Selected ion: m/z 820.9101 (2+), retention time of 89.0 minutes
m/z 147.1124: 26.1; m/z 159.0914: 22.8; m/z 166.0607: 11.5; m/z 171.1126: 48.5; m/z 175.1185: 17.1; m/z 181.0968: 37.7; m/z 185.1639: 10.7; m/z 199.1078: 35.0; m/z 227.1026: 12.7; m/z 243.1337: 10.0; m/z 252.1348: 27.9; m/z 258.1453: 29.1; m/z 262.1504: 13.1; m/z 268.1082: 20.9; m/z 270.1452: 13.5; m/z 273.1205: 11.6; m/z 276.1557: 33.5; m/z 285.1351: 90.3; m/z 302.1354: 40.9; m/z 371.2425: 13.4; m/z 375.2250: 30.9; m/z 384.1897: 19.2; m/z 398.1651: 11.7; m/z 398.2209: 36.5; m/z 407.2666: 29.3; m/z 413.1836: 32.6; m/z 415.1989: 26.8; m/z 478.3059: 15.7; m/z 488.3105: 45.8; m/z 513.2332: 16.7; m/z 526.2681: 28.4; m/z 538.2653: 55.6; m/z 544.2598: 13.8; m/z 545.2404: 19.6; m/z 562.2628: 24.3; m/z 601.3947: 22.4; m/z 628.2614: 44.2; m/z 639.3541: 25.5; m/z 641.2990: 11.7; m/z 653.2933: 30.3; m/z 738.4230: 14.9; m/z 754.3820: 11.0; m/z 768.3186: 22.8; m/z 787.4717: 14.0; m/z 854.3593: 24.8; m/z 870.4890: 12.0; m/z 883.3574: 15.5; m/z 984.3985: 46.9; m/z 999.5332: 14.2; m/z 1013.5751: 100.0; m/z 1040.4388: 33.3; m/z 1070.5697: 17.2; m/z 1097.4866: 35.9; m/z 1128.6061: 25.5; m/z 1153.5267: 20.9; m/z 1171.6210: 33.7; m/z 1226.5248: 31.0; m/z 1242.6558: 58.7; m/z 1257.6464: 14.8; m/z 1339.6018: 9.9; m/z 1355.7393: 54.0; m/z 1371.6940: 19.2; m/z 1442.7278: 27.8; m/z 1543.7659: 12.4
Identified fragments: {"y1": 147.1124, "imm W": 159.0914, "a2": 171.1126, "b2-H2O": 181.0968, "b2": 199.1078, "internal PE": 227.1026, "b3-H2O": 252.1348, "y2-H2O": 258.1453, "b3": 270.1452, "y2": 276.1557, "y3": 375.2250, "b4": 384.1897, "internal PEW": 413.1836, "y4": 488.3105, "b5": 513.2332, "internal PEWI": 526.2681, "y5": 601.3947, "b6": 628.2614, "internal PEWIL": 639.3541, "internal PEWILV": 738.4230, "y6": 787.4717, "b8": 854.3593, "y8": 1013.5751, "b9": 1040.4388, "y9": 1128.6061, "b10": 1153.5267, "y10": 1257.6464, "y11": 1371.6940, "y12": 1442.7278, "y13": 1543.7659}
Top candidate: PTANEDPEWILVEK, 99%
Modifications: none; Calculated monoisotopic mass: 1639.8094 Da; Error: -2.3 ppm; Matched intensity: 49%; Backbone bonds with an ion: 12 of 13; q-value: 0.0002; Measured neutral mass: 1639.806 Da; Order not shown by the fragments: P7-E8

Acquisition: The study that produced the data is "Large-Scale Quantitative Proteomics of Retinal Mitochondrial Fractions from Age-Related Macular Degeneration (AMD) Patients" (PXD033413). Derived from Homo sapiens. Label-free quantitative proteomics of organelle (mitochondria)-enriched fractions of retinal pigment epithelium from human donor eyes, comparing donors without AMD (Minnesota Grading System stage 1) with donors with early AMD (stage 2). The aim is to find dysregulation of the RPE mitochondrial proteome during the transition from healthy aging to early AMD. Conditions of this sample: material: retinal pigment epithelium, organelle-enriched fraction; clinical group: early AMD (Minnesota Grading System stage 2). The digesting enzyme was trypsin. Tandem mass spectra were obtained on Orbitrap Fusion Lumos.